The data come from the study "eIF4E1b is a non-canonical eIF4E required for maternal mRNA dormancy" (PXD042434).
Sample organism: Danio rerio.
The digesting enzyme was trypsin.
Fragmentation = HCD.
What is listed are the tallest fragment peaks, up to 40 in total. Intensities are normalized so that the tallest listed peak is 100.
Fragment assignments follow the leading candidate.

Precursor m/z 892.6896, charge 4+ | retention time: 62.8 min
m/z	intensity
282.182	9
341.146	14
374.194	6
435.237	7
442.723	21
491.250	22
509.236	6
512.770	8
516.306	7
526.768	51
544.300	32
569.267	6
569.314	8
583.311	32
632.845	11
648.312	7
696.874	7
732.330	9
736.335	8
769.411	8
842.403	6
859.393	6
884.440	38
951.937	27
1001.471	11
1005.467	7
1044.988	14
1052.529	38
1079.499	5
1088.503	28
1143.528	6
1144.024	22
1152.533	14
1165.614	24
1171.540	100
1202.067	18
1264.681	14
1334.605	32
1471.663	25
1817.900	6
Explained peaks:
ion	m/z
internal-PAI	282.182
internal-PQD	341.146
b3	374.194
y3	435.237
b8^2+	442.723
b9^2+	491.250
internal-PQDPA	509.236
a5	516.306
b10^2+	526.768
b5	544.300
b11^2+	583.311
b12^2+	632.845
b13^2+	696.874
y12^2+	736.335
b7	769.411
y7	859.393
b8	884.440
y17^2+	951.937
y18^2+	1001.471
y19^2+	1044.988
b10	1052.529
y20-H2O^2+	1079.499
y20^2+	1088.503
y21-H2O^2+	1143.528
y21-NH3^2+	1144.024
y21^2+	1152.533
b11	1165.614
y10	1171.540
y22^2+	1202.067
b12	1264.681
y11	1334.605
y12	1471.663
What it could be:
1) VHHGLPQDPAIVQSSVGTSSVHYPSQSSYSPYR | 99%
Matched intensity: 92%
Cleavages seen: 17 of 32
Protein: Zgc:55673 protein (lsm14b, A8E580)
Species: Danio rerio
Order not fixed by the main ion series: V1-H3, G4-L5, P6-Q7, G17-V21, P24-Q26, S27-S30, P31-R33